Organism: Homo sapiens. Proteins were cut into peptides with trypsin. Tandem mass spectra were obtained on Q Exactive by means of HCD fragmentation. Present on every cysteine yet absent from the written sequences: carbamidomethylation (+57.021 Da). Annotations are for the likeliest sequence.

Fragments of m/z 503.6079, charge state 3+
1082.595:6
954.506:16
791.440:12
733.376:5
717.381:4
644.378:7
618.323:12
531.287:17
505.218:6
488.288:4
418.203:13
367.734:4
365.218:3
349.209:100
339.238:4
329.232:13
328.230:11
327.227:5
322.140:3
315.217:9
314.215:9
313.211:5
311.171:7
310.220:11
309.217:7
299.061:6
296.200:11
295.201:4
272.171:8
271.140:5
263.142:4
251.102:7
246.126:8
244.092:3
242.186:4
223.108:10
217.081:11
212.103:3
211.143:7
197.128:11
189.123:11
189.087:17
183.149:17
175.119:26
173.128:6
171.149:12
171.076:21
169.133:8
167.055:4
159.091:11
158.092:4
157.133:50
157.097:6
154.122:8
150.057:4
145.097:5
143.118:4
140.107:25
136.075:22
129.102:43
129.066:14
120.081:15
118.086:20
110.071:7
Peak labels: 175.12 = y1, 418.20 = y3, 531.29 = y4, 644.38 = y5, 791.44 = y6, 954.51 = y7, 1082.60 = y8, 217.08 = b2, 158.09 = y1-NH3, 189.09 = a2, 339.24 = internal PLK, 120.08 = imm F, 136.08 = imm Y
Plausible peptides: {"TDPLKYFIIQDR": 0.99}
Molecular formula: C70H109N17O20
Share of listed intensity explained: 23%
Bond coverage: 8 of 11
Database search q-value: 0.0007
From protein: Uromodulin (UMOD, P07911)
Observed mass: 1507.802 Da
Peptide ends: one end was not made by the enzyme